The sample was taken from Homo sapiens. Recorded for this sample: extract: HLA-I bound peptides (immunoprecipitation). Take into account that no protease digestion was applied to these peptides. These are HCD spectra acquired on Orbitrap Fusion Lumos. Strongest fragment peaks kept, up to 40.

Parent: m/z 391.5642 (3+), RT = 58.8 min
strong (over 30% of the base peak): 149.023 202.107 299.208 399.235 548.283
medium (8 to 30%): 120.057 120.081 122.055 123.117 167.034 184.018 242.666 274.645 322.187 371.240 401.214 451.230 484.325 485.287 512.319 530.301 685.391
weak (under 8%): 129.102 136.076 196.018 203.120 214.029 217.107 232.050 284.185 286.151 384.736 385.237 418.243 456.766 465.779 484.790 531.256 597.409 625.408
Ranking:
#1 LERILPERF [confident]
PTMs: none | Elemental formula: C54H89N15O14 | Calculated mass: 1171.6713 Da | Precursor mass error: -0.5 ppm | Cleavages seen: 7 of 8 | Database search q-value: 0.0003 | Protein: Estradiol 17-beta-dehydrogenase 11 (HSD17B11, Q8NBQ5) | Species: Homo sapiens | Measured neutral mass: 1171.671 Da | Order taken from the database: R8-F9
Labelled peaks:
| m/z | ion |
|---|---|
| 120.081 | immonium F |
| 274.645 | y4++ |
| 322.187 | y2+ |
| 371.240 | a3+ |
| 399.235 | b3+ |
| 451.230 | y3+ |
| 465.779 | y7++ |
| 484.325 | a4+ |
| 512.319 | b4+ |
| 530.301 | y8++ |
| 531.256 | y4-NH3+ |
| 548.283 | y4+ |
| 597.409 | a5+ |
| 625.408 | b5+ |